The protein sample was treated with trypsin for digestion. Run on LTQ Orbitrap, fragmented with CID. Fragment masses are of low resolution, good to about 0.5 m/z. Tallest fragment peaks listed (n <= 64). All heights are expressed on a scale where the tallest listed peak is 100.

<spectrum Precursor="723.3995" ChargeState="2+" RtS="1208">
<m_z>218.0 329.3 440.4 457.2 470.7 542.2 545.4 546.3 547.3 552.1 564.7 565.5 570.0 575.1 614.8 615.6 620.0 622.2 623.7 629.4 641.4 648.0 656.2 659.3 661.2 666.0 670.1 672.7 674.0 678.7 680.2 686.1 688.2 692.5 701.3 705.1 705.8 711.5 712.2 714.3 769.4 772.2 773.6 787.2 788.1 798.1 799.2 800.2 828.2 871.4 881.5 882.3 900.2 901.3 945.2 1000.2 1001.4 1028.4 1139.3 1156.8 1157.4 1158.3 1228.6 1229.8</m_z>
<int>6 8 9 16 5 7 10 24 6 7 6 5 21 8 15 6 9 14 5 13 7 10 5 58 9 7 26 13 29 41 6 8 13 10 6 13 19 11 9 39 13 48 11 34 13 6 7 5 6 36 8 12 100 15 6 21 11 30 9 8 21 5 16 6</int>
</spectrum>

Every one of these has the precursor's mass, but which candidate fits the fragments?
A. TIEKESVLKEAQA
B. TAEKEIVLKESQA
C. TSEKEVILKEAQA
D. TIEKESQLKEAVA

TSEKEVILKEAQA, labeled C. For the b and y ions, the match counts are 13 for A, 5 for B, 18 for C and 5 for D.

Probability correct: 0.99
Labelled peaks: y2 = 218.0; y5 = 546.3; y6 = 659.3; y7 = 772.2; y8 = 871.4; y9 = 1000.2; y10^2 = 564.7; y11^2 = 629.4; y12^2 = 672.7; b5 = 575.1; b6 = 674.0; b7 = 787.2; b8 = 900.2; b9 = 1028.4; b10 = 1157.4; b11 = 1228.6; b11^2 = 614.8; b12^2 = 678.7; b6-H2O = 656.2; b8-H2O = 882.3; b10-H2O = 1139.3; precursor-H2O^2 = 714.3; y5 13C = 547.3; b7 13C = 788.1; b8 13C = 901.3; b10 13C = 1158.3; b11 13C = 1229.8